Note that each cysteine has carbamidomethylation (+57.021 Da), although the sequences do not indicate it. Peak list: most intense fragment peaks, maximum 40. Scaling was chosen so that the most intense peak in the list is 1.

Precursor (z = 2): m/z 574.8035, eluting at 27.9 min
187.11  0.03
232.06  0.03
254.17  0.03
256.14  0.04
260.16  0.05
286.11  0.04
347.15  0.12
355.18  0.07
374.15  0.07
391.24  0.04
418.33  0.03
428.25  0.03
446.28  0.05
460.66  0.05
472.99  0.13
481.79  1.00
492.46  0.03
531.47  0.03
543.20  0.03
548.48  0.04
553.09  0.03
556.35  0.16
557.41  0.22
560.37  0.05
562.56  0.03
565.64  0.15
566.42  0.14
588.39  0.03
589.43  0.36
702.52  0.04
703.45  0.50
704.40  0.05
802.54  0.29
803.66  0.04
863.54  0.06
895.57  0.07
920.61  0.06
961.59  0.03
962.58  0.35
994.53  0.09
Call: SVCVNPTHVK(+8.01) (0.99)
Mods: a heavy SILAC label on K10
Mass error: +2.2 ppm
Intensity explained: 74%
Observed mass: 1147.592 Da
Order not shown by the fragments: none
Assigned peaks:
254.17: y2 +VK(+8.01)
391.24: y3 +H
492.46: y4 +T
589.43: y5 +P
703.45: y6 +N
802.54: y7 +V
962.58: y8 +C
481.79: y8++
531.47: y9++ +V
187.11: b2 +SV
347.15: b3 +C
446.28: b4 +V
560.37: b5 +N
895.57: b8 +PTH
994.53: b9 +V
472.99: y8-H2O++
428.25: b4-H2O
543.20: b5-NH3
418.33: a4
565.64: prec-H2O++
704.40: y6 M+1
803.66: y7 M+1

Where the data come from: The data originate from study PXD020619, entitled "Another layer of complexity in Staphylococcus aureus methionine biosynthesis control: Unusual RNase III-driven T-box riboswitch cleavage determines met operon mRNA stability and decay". The biological source of the sample is Staphylococcus aureus subsp. aureus str. Newman. Protease used: trypsin. Ion dissociation was performed by CID. Fragment m/z values are accurate only to about 0.5.